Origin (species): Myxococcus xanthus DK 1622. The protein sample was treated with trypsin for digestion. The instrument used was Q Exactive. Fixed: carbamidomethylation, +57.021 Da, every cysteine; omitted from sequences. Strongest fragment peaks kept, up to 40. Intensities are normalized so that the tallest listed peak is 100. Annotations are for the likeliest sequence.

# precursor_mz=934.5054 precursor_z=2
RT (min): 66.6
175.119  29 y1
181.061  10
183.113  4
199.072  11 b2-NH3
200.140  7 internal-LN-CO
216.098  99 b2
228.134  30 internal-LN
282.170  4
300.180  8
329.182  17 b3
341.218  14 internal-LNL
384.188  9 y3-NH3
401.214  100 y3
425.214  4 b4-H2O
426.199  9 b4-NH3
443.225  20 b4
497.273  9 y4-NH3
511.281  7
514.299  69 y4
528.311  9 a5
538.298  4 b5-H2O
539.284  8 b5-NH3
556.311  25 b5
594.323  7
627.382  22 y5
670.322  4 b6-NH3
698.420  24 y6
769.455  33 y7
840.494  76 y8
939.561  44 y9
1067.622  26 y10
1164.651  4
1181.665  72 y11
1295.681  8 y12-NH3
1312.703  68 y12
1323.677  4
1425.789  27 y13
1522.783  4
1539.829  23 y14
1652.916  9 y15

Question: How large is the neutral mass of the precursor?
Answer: 1866.996 Da [(m/z − 1.00728) × 2].

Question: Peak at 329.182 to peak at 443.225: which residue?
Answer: Taking the difference yields 114.043, in agreement with asparagine (N), residue mass 114.043.

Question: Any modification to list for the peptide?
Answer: None.

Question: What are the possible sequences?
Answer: SQLNLMNQVAAAILPER 99%

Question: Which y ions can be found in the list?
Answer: y1, y3, y4, y5, y6, y7, y8, y9, y10, y11, y12, y13, y14 and y15.

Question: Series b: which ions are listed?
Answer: b2, b3, b4 and b5.

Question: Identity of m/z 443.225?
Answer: m/z 443.225 is identified as b4, representing the first 4 residues (SQLN), charge 1+.